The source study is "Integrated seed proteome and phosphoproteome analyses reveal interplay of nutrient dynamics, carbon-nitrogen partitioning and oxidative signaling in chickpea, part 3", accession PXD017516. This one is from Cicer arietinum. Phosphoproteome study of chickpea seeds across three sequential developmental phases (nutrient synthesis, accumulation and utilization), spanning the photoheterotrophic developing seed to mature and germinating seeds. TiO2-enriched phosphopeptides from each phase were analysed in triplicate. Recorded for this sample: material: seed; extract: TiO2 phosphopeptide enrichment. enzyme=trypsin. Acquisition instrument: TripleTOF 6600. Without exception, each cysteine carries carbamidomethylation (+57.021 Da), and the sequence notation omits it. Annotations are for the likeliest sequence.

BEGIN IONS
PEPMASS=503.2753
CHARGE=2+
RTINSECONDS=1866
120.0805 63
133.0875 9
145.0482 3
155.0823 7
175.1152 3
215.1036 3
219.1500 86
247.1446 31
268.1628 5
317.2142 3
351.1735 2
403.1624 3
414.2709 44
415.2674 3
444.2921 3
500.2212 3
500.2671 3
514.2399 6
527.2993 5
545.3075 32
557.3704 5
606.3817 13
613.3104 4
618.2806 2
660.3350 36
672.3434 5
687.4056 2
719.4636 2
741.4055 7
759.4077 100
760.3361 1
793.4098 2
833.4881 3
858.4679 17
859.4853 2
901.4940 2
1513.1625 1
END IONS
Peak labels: 120.08 is imm. F | 155.08 is int(PG) | 215.10 is int(VD) | 219.15 is a2 | 247.14 is b2 | 268.16 is int(PGL) | 317.21 is y3 | 414.27 is y4 | 545.31 is y5 | 660.34 is y6 | 741.41 is y7-18 | 759.41 is y7 | 858.47 is y8
Candidates: {"FVVDMPGLK": "99%"}
PTMs: none
Chemical formula: C47H76N10O12S
Calculated mass: 1004.5365 Da
Intensity explained: 83%
Precursor neutral mass: 1004.536 Da